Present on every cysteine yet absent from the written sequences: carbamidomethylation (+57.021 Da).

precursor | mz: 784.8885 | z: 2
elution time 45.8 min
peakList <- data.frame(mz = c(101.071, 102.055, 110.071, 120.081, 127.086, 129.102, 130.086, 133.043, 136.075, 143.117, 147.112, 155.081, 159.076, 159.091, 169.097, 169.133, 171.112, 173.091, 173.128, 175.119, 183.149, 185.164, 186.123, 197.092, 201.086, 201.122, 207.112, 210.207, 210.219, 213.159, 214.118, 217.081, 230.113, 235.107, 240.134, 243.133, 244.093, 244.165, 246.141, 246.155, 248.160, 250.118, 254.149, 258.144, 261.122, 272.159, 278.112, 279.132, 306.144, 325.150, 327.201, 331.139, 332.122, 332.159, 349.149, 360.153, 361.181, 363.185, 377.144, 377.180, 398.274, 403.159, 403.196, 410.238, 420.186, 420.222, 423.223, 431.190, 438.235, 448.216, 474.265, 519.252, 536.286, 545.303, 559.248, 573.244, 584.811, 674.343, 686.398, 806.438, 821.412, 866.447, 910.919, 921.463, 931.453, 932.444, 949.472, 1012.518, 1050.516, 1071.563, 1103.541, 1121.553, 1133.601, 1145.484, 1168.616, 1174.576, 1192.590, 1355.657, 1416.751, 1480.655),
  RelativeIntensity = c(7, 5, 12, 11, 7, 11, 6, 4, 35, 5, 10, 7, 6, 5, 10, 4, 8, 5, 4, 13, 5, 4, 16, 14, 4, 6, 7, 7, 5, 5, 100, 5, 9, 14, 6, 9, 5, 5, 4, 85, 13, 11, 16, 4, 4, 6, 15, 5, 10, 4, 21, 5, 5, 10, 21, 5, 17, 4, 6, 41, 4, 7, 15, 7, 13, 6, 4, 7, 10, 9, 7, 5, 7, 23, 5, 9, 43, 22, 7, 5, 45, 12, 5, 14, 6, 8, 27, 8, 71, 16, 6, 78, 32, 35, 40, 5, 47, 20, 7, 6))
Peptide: VNYAATQFEAIDAR
Confidence: 0.99
Mods: none; Molecular formula: C69H105N19O23; Calculated mass: 1567.7631 Da; Explained intensity: 60%; Backbone bonds with an ion: 12 of 13; From protein: Aminopeptidase (LOC116303662, A0A6P8IQB2); Location: 224-237
Peaks accounted for: {"175.119": "y1", "246.155": "y2", "361.181": "y3", "474.265": "y4", "545.303": "y5", "674.343": "y6", "821.412": "y7", "949.472": "y8", "1050.516": "y9", "1121.553": "y10", "1192.590": "y11", "1355.657": "y12", "214.118": "b2", "377.180": "b3", "448.216": "b4", "519.252": "b5", "931.453": "y8-H2O", "932.444": "y8-NH3", "1103.541": "y10-H2O", "1174.576": "y11-H2O", "197.092": "b2-NH3", "360.153": "b3-NH3", "431.190": "b4-NH3", "186.123": "a2", "420.222": "a4", "155.081": "int AT-H2O", "173.091": "int AT", "201.086": "int EA", "207.112": "int YA-CO", "230.113": "int TQ", "235.107": "int YA", "250.118": "int NY-CO", "278.112": "int NY", "306.144": "int YAA", "349.149": "int NYA", "420.186": "int NYAA", "101.071": "imm(Q)", "102.055": "imm(E)", "120.081": "imm(F)", "136.075": "imm(Y)"}

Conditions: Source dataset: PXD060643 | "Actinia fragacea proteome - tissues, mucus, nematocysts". The sample is from Actinia fragacea. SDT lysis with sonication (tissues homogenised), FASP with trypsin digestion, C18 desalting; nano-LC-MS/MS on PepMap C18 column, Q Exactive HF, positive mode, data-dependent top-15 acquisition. The protein sample was treated with trypsin for digestion. MS/MS acquired on Q Exactive HF.